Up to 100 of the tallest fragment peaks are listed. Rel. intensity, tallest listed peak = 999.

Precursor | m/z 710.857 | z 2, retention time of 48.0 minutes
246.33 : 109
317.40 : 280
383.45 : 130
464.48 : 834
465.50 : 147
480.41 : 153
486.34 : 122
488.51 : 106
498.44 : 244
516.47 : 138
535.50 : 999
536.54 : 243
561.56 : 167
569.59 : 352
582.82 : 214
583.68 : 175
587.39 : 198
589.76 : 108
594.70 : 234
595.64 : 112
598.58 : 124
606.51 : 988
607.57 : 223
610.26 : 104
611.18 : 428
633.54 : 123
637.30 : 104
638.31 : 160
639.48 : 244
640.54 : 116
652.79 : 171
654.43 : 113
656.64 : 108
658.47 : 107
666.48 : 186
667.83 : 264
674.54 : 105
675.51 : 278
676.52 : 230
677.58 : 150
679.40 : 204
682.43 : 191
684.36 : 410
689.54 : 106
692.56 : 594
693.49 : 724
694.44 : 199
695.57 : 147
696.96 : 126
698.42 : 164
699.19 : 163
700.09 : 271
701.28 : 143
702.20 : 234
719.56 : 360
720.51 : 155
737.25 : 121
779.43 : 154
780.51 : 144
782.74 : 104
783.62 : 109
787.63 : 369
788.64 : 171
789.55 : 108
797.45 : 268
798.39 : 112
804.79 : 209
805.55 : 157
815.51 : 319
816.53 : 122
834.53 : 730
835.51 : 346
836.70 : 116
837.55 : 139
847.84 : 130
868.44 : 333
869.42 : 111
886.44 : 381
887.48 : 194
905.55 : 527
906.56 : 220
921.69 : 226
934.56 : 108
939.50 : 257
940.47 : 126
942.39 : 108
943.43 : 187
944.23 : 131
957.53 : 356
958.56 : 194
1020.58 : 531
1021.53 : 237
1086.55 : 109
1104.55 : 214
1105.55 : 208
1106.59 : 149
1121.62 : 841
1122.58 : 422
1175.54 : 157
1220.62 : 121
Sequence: EAVTDADLAAFAAR
Chance of being right: 0.99
Chemical formula: C61H97N17O22; Calculated monoisotopic mass: 1419.6994 Da; Matched intensity: 51%; Bond coverage: 11 of 13; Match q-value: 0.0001
Ions assigned:
246.33 → y2
317.40 → y3
464.48 → y4
465.50 → y4 13C
516.47 → b5
535.50 → y5
536.54 → y5 13C
561.56 → y11^2
587.39 → b6
606.51 → y6
607.57 → y6 13C
611.18 → y12^2
684.36 → b7-H2O
702.20 → parent-H2O^2
719.56 → y7
720.51 → y7 13C
797.45 → b8-H2O
798.39 → b8-H2O 13C
815.51 → b8
834.53 → y8
835.51 → y8 13C
886.44 → b9
887.48 → b9 13C
905.55 → y9
906.56 → y9 13C
939.50 → b10-H2O
940.47 → b10-H2O 13C
957.53 → b10
958.56 → b10 13C
1020.58 → y10
1021.53 → y10 13C
1104.55 → b11
1121.62 → y11
1122.58 → y11 13C
1220.62 → y12

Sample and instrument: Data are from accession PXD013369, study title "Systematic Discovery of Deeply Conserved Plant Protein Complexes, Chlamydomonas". This one is from Chlamydomonas reinhardtii. Enzymatic digestion was performed using trypsin. The method of fragmentation was CID. MS2 resolution: low (0.5 m/z tolerance).